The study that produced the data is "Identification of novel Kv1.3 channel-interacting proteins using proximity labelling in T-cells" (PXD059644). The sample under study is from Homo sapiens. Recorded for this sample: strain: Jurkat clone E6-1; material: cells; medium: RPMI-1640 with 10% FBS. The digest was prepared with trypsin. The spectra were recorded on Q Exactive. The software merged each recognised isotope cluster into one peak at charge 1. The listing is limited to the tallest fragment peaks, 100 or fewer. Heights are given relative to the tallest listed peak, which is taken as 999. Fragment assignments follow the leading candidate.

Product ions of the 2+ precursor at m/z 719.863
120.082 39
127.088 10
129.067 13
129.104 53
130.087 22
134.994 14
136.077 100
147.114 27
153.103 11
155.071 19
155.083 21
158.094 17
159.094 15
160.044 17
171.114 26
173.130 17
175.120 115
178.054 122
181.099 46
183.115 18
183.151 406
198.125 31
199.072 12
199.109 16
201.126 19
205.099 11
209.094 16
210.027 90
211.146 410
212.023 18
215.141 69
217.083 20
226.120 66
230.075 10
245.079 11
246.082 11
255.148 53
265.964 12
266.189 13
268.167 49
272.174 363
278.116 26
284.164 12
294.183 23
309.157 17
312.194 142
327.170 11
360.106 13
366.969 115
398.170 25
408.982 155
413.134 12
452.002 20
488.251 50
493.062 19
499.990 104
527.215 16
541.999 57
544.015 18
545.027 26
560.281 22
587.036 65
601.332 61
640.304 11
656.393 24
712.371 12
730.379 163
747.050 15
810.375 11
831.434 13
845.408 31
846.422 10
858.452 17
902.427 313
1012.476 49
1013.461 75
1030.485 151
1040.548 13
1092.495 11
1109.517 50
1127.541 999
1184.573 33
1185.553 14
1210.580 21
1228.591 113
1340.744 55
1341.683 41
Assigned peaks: 175.120 y1, 272.174 y2, 488.251 y4, 601.332 y5, 730.379 y6, 845.408 y7, 902.427 y8, 1030.485 y9, 1127.541 y10, 1228.591 y11, 1341.683 y12, 211.146 b2, 312.194 b3, 158.094 y1-NH3, 255.148 y2-NH3, 712.371 y6-H2O, 1012.476 y9-H2O, 1013.461 y9-NH3, 1210.580 y11-H2O, 294.183 b3-H2O, 183.151 a2, 171.114 internal-TP-CO, 173.130 internal-LS-CO, 181.099 internal-TP-H2O, 183.115 internal-LS-H2O, 198.125 internal-PQ-CO, 199.072 internal-SE-H2O, 199.109 internal-TP, 201.126 internal-LS, 215.141 internal-LT, 217.083 internal-SE, 226.120 internal-PQ, 245.079 internal-DE, 309.157 internal-TPQ-H2O, 327.170 internal-TPQ, 398.170 internal-PQGD, 527.215 internal-PQGDE
Shortlist:
#1 PLTPQGDELSEPR - 99%
Modifications: none; Calculated monoisotopic mass: 1437.7100 Da; Share of listed intensity explained: 71%; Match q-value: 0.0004; Source protein: Ubiquitin carboxyl-terminal hydrolase 32 (USP32, Q8NFA0); Location: 1324-1336; Species: Homo sapiens; Observed mass: 1437.711 Da